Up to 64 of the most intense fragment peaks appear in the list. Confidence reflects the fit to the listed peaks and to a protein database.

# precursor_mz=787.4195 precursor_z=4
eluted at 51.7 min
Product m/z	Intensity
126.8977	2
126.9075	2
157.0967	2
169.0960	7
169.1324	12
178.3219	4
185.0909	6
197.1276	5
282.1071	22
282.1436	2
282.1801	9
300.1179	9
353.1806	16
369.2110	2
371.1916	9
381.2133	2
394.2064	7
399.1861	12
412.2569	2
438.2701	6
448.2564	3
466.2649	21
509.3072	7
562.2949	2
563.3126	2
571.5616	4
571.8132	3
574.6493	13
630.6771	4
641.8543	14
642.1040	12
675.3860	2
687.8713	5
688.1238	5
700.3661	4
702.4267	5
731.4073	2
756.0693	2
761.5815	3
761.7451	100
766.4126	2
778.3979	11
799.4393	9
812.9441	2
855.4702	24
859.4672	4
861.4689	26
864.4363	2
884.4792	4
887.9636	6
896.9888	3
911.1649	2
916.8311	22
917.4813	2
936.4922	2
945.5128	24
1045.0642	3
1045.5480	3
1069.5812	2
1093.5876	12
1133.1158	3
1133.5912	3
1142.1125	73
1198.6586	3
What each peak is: y4 (412.26) | y5 (509.31) | y7 (766.41) | y13 2+ (700.37) | y15 2+ (812.94) | y16 2+ (861.47) | y16 3+ (574.65) | y17 2+ (896.99) | y18 2+ (945.51) | y18 3+ (630.68) | y20 2+ (1045.06) | y21 2+ (1093.59) | y22 2+ (1142.11) | y22 3+ (761.75) | y23 2+ (1198.66) | y23 3+ (799.44) | y25 3+ (855.47) | y26 3+ (884.48) | y27 3+ (916.83) | b3 (300.12) | b4 (399.19) | b9 (864.44) | y22-H2O 2+ (1133.12) | y22-NH3 2+ (1133.59) | b3-H2O (282.11) | a4 (371.19) | internal SP-CO (157.10) | internal PA (169.10) | internal PV-CO (169.13) | internal SP (185.09) | internal PV (197.13) | internal PSP (282.14) | internal PAL (282.18) | internal PSPA (353.18) | internal SPAL (369.21) | internal SPVP (381.21) | internal PPAQ (394.21) | internal PSPAL (466.26) | internal PPAQPA (562.29)
Best candidate: DSPVPSPALPPAQPAPPKPPRPADEQPPPAK (secure)
Modified residues: none
Precursor error: -2.3 ppm
Share of listed intensity explained: 82%
Cleavages seen: 16 of 30
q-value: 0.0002
Precursor neutral mass: 3145.649 Da

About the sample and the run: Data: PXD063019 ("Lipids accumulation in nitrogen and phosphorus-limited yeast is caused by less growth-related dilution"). Organisms in this study: Yarrowia lipolytica and Rhodotorula toruloides. Conditions of this sample: strain: IFO0880; material: cells; method: label-free data-dependent acquisition, Orbitrap Fusion Lumos. Proteins were digested with trypsin. Fragment ions were generated by HCD.